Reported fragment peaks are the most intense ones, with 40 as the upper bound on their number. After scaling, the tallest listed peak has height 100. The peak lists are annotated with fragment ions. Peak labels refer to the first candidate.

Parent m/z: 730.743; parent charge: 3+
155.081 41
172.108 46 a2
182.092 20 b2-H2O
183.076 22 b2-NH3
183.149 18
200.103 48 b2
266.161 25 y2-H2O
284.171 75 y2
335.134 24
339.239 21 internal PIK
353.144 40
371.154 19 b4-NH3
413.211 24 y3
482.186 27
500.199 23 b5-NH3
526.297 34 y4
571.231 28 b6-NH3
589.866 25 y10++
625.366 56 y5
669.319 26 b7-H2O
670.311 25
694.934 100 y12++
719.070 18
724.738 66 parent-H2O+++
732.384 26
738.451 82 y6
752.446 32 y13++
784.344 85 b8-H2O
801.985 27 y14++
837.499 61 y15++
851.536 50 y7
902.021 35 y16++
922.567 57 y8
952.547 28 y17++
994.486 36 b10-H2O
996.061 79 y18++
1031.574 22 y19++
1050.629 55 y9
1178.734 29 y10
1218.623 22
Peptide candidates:
1. QASTEAVDPIKQAIIVIEHK [secure, 99%]
Modifications: none; Molecular formula: C97H164N26O31; Calculated monoisotopic mass: 2189.2056 Da; Cleavages seen: 17 of 19; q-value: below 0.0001; Protein's organism: Nasonia vitripennis; Order taken from the database: P9-I10, H19-K20

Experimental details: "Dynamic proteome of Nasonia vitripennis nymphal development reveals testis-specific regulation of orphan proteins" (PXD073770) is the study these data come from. Sample origin: Nasonia vitripennis. The proteins underwent trypsin digestion. MS instrument: Q Exactive HF.